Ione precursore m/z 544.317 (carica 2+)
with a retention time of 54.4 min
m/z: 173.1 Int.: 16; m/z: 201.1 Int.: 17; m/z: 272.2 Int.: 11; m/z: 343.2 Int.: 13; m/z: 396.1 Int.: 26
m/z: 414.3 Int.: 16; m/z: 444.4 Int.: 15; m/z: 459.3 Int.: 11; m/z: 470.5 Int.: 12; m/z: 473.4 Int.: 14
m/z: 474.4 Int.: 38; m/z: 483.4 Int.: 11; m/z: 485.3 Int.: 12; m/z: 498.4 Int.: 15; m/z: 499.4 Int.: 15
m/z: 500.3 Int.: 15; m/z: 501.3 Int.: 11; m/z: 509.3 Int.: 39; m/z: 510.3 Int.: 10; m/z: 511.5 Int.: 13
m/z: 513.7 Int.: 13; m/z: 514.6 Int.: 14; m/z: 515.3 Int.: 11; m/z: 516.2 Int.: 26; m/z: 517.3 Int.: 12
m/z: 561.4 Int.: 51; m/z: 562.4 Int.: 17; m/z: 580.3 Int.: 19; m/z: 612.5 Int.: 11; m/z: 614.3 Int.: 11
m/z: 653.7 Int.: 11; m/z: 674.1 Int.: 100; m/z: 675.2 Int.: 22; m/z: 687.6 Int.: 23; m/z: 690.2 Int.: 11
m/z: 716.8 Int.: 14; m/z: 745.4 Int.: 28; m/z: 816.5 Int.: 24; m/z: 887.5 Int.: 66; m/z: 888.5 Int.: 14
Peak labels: {"y3 +WIR": 474.4, "y4 +S": 561.4, "y6 +AI": 745.4, "y7 +A": 816.5, "y8 +A": 887.5, "y8^2": 444.4, "b2 +TV": 201.1, "b3 +A": 272.2, "b4 +A": 343.2, "b5 +A": 414.3, "b7 +IS": 614.3, "b6-H2O": 509.3, "a2": 173.1, "a6": 499.4, "b6-H2O isotope": 510.3, "y4 isotope": 562.4, "y8 isotope": 888.5}
Likeliest peptide: TVAAAISWIR [99%]
PTMs: none
Chemical formula: C50H82N14O13
Matched intensity: 48%
Cleavages seen: 6 of 9
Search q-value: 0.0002
Source protein: Thioredoxin-like fold domain-containing protein (TCDM_06958, V5DBK9)
Position in protein: 135-144
Organism: Trypanosoma cruzi
Measured neutral mass: 1086.619 Da
Residues the ladder does not order: T1-V2, W8-R10

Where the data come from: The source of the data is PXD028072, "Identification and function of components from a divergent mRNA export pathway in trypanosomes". The sample was obtained from Trypanosoma cruzi Dm28c. Sample conditions: strain: Dm28c; genotype: wild type. The protease used was trypsin. The mass spectrometer used for acquisition was LTQ Orbitrap XL ETD. Fragment tolerance: 0.5 m/z.